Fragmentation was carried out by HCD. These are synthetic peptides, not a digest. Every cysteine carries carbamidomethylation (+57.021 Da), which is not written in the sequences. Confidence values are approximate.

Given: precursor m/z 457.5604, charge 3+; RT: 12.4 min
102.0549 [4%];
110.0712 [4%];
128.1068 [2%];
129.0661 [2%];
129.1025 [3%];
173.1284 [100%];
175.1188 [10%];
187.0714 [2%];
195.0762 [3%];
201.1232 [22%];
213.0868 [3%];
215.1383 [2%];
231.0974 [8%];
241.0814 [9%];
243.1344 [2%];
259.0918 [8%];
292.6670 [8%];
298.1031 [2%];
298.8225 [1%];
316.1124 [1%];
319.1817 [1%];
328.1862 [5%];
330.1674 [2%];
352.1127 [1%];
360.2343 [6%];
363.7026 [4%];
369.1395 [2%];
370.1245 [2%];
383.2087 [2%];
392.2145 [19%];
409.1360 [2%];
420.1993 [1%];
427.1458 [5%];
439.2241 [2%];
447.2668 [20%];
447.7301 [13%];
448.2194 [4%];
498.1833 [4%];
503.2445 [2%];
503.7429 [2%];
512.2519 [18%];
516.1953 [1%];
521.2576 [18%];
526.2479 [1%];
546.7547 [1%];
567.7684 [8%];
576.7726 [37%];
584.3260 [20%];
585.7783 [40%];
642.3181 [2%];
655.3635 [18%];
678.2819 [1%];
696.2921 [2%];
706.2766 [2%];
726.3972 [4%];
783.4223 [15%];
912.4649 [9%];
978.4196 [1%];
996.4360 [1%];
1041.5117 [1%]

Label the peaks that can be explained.
175.1188 → y1 +R
360.2343 → y3 +GK
447.2668 → y4 +S
584.3260 → y5 +H
292.6670 → y5^2
655.3635 → y6 +A
328.1862 → y6^2
726.3972 → y7 +A
363.7026 → y7^2
783.4223 → y8 +G
392.2145 → y8^2
912.4649 → y9 +E
1041.5117 → y10 +E
521.2576 → y10^2
585.7783 → y11^2 +E
642.3181 → y12^2 +L
201.1232 → b2 +SL
330.1674 → b3 +E
319.1817 → y6-H2O^2
383.2087 → y8-H2O^2
447.7301 → y9-H2O^2
448.2194 → y9-NH3^2
512.2519 → y10-H2O^2
576.7726 → y11-H2O^2
173.1284 → a2
129.0661 → int. GA
187.0714 → int. EG
215.1383 → int. LE-CO
231.0974 → int. EE-CO
241.0814 → int. EE-H2O
243.1344 → int. LE
259.0918 → int. EE
298.1031 → int. EEG-H2O
316.1124 → int. EEG
102.0549 → immonium E
110.0712 → immonium H

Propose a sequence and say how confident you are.
1) SLEEEGAAHSGKR (prob. 0.99)

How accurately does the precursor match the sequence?
The calculated m/z equals 457.5601; accordingly, the error equals +0.6 ppm.